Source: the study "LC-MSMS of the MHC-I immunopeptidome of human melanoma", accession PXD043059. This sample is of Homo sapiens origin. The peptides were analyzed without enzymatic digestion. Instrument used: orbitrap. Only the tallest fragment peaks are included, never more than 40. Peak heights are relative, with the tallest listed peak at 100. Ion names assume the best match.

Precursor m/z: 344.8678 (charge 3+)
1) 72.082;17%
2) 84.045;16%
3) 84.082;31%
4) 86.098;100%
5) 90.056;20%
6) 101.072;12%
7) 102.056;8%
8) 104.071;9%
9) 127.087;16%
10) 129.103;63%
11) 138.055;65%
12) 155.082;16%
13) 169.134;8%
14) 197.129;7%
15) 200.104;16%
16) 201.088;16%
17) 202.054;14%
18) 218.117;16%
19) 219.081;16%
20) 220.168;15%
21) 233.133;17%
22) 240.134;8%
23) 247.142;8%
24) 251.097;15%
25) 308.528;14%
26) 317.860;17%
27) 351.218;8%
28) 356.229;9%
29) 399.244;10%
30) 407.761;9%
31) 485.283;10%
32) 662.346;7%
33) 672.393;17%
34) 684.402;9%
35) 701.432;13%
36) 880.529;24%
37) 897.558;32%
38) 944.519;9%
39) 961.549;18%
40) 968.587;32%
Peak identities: y(1) +A (90.056) | y(2) +Q (218.117) | y(6) (701.432) | y(6)^2 (351.218) | y(7)^2 +I (407.761) | y(8) +M[Oxidation] (961.549) | b(2) +AM[Oxidation] (219.081) | y(2)-H2O (200.104) | y(2)-NH3 (201.088) | y(6)-NH3 (684.402) | y(8)-CH4SO (897.558) | y(8)-NH3 (944.519) | b(2)-CH4SO (155.082) | b(7)-H2O^2 (399.244) | internal INK (356.229) | imm Q-NH3 (84.045) | imm K-NH3 (84.082) | imm L/I (86.098) | imm Q (101.072)
Sequence: AM[Oxidation]INKLKQA
Posterior probability: 99%
Mods: oxidation on M2 | Error: +1.8 ppm | Explained intensity: 49% | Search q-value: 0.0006 | Species: Homo sapiens | Precursor neutral mass: 1031.582 Da | Order taken from the database: N4-K7